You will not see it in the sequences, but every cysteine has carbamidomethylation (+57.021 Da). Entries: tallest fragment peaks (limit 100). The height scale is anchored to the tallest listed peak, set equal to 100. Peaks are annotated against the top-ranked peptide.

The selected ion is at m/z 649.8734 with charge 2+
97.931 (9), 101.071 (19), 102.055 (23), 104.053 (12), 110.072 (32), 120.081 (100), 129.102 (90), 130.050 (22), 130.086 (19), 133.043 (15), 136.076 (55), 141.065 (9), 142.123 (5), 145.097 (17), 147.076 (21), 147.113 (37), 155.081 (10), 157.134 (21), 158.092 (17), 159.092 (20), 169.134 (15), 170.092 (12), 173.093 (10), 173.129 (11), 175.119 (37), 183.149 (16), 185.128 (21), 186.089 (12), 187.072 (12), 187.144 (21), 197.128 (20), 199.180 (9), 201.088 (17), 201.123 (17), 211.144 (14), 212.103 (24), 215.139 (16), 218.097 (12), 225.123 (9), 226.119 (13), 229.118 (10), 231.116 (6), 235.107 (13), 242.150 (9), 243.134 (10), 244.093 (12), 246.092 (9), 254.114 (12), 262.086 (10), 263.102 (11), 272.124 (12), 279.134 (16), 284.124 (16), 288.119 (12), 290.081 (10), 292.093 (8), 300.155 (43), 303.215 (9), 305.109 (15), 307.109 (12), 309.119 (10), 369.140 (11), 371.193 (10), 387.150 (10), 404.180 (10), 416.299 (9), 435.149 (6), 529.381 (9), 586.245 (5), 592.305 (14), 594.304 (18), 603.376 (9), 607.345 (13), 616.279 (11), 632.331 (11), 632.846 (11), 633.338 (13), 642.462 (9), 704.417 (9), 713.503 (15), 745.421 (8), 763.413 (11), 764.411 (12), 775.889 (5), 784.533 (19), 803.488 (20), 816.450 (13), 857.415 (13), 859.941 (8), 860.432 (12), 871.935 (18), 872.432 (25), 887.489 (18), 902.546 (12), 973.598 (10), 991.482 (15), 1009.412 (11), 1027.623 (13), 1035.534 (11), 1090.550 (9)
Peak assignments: 147.11: y1 +K, 603.38: y5, 704.42: y6 +T, 803.49: y7 +V, 902.55: y8 +V, 973.60: y9 +A, 212.10: b2 +NP, 129.10: y1-H2O, 130.09: y1-NH3, 309.12: b3-NH3, 102.06: Imm-E
Candidate sequences:
1. NPNAVVTLETLK (0.90)
Calculated mass: 1297.7242 Da
Error: +6.2 ppm
Explained intensity: 16%
Backbone bonds with an ion: 7 of 11
Precursor neutral mass: 1297.732 Da
Order not fixed by the main ion series: N1-P2, L8-L11

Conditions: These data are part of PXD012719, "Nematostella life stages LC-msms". Species: Nematostella vectensis. Digestion protease: trypsin. Instrument used: Q Exactive. Fragmentation used: HCD.